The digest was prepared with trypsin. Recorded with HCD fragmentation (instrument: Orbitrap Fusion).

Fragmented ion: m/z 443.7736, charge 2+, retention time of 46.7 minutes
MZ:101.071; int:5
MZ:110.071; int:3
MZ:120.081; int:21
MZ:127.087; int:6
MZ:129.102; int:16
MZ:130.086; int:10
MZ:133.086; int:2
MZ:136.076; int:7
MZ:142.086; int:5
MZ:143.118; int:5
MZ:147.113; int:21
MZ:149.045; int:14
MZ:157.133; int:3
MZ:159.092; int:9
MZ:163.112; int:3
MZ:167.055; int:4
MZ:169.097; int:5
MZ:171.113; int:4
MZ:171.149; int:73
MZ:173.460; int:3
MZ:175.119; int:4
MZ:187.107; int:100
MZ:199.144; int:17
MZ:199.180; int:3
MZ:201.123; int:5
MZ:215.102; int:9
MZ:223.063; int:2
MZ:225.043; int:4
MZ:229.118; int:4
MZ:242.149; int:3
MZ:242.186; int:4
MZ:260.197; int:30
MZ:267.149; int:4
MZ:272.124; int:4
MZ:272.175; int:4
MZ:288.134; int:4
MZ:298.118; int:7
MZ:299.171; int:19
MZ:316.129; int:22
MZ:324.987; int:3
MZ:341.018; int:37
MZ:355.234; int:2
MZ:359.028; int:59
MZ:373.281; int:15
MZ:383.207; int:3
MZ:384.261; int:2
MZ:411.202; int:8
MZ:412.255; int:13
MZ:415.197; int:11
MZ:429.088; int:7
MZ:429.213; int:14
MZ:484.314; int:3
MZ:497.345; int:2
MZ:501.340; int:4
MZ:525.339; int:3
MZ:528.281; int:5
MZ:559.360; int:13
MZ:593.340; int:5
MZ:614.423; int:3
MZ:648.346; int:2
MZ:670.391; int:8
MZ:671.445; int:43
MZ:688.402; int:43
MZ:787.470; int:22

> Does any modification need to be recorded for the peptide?
None.

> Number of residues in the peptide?
The peptide is 7 residues long.

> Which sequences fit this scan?
VVEWILK, probability 99%

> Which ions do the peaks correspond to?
[(129.102, "y1-H2O+"), (130.086, "y1-NH3+"), (147.113, "y1+"), (159.092, "immonium W"), (171.149, "a2+"), (199.144, "b2+"), (242.186, "y2-H2O+"), (260.197, "y2+"), (373.281, "y3+"), (411.202, "internal-EWI-H2O"), (415.197, "internal-VEW"), (429.213, "internal-EWI"), (528.281, "internal-VEWI"), (559.360, "y4+"), (670.391, "y5-H2O+"), (688.402, "y5+"), (787.470, "y6+")]

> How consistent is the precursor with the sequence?
The m/z should be 443.7735 in theory, so the error is +0.3 ppm.

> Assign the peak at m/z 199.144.
m/z 199.144 is identified as b2+, representing the first 2 residues (VV), charge 1+.

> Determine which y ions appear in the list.
y1, y2, y3, y4, y5 and y6.

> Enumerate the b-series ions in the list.
b2.